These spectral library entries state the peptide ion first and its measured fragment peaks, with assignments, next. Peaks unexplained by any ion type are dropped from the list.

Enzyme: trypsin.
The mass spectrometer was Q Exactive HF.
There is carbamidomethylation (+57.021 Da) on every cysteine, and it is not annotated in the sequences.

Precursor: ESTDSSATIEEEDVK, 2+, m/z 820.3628
199.071 52% b2-H2O
217.084 46% b2
490.247 46% y4
748.337 66% y6
861.419 78% y7
962.476 100% y8
1033.515 81% y9
1207.575 58% y11
Estimated probability: 99%

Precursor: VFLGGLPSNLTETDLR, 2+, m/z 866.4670
120.081 58% imm. F
143.118 8% int LG-CO
171.113 9% int LG
175.119 24% y1
219.149 21% a2
228.134 10% int NL
247.144 25% b2
288.203 26% y2
375.203 8% int FLGG
474.274 7% b5
573.297 8% y10²⁺
734.367 9% y6
1145.580 100% y10
1372.699 26% y13
Estimated probability: 99%

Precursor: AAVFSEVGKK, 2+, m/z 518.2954
120.081 28% imm. F
129.102 47% y1-H2O
130.086 7% y1-NH3
143.081 31% b2
143.118 9% int AV-CO
147.113 17% y1
171.114 6% int AV
186.125 14% int GK
219.149 22% int VF-CO
242.150 25% b3
247.145 7% int VF
332.230 19% y3
364.152 5% int FSE
397.726 5% y7²⁺
431.298 12% y4
447.259 13% y8²⁺
560.341 6% y5
647.370 58% y6
794.440 100% y7
893.507 27% y8
Estimated probability: 99%

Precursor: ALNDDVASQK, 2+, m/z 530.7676
129.102 16% y1-H2O
130.086 4% y1-NH3
147.113 11% y1
157.133 100% a2
185.129 19% b2
230.078 6% int ND
257.162 3% y2-H2O
258.145 6% y2-NH3
275.171 7% y2
345.105 7% int NDD
362.203 18% y3
401.169 3% int DDVA
433.241 20% y4
647.337 15% y6
762.362 18% y7
859.376 13% y8-NH3
876.405 50% y8
Estimated probability: 99%

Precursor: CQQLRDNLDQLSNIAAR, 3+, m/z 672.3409
133.043 23% a1
175.120 27% y1
244.095 9% int DQ
289.096 27% b2
317.194 21% y3
417.156 8% b3
430.276 12% y4
458.208 19% b7²⁺
485.251 15% y9-H2O²⁺
514.752 8% b8²⁺
544.319 22% y5
563.754 12% b9-NH3²⁺
572.265 19% b9²⁺
631.353 100% y6
636.299 9% b10²⁺
744.438 52% y7
799.929 13% y14²⁺
855.454 48% y8-NH3
863.967 32% y15²⁺
872.493 32% y8
915.409 21% b7
987.516 28% y9
1143.524 30% b9
1271.586 13% b10
Estimated probability: 99%

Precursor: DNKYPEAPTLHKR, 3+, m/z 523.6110
136.076 53% imm. Y
175.119 93% y1
298.140 42% int PEA
376.232 46% y6²⁺
390.165 24% int YPE
406.211 22% int NKY
411.752 42% y7²⁺
521.231 28% b4
553.359 26% y4
606.333 26% y10²⁺
654.405 41% y5
751.448 100% y6
822.494 43% y7
Estimated probability: 99%